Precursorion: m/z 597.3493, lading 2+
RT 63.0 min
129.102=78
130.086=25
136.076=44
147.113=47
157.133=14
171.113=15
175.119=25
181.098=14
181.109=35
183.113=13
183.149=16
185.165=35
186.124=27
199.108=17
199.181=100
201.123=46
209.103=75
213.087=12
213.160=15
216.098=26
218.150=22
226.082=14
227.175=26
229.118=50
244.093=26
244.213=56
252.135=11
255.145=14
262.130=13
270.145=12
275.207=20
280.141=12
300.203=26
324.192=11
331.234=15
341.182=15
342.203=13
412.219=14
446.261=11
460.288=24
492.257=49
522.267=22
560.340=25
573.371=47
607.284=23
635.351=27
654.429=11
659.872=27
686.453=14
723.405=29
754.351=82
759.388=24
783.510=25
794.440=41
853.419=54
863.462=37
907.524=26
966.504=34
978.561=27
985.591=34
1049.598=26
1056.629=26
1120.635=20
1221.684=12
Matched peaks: y1 147.113 | y2 218.150 | y3 331.234 | y4 446.261 | y9 985.591 | y10 1056.629 | b2 209.103 | b3 280.141 | b5 522.267 | b6 635.351 | b8 863.462 | y1-H2O 129.102 | y1-NH3 130.086 | y2-NH3 201.123 | b3-H2O 262.130 | a2 181.109
Proposed sequence: HAALEIIDLAK
Probability: 0.99
Alternative assignments: n/a
Calculated monoisotopic mass: 1192.6816 Da | Error: +2.1 ppm | Source protein: Inosine-uridine preferring nucleoside hydrolase, putative (EHI_199960, C4M7L1) | Protein positions: 103-113 | Taxon: Entamoeba histolytica | Measured neutral mass: 1192.684 Da | Stretches of unproven order: L4-E5
Another precursor seems to contribute: EVIVFDGYPR/2 at m/z 597.81, with y1 175.119 | b2 229.118 | b3 342.203 | y4 492.257 | y5 607.284 | y6 754.351 | y7 853.419 | y8 966.504

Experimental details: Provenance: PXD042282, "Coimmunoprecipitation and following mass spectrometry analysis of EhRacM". Biological source: Entamoeba histolytica HM-1:IMSS. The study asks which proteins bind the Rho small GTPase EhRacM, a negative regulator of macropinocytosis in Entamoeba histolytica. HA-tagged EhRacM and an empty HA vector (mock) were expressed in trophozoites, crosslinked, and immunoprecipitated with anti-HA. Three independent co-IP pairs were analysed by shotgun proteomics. Recorded for this sample: strain: HM-1:IMSS; material: trophozoites; genotype: HA-EhRacM overexpression; treatment: DSP crosslinking; medium: BIS medium; extract: anti-HA co-immunoprecipitation eluate. Peptides were produced with trypsin as the protease. Instrument: Orbitrap Fusion Lumos.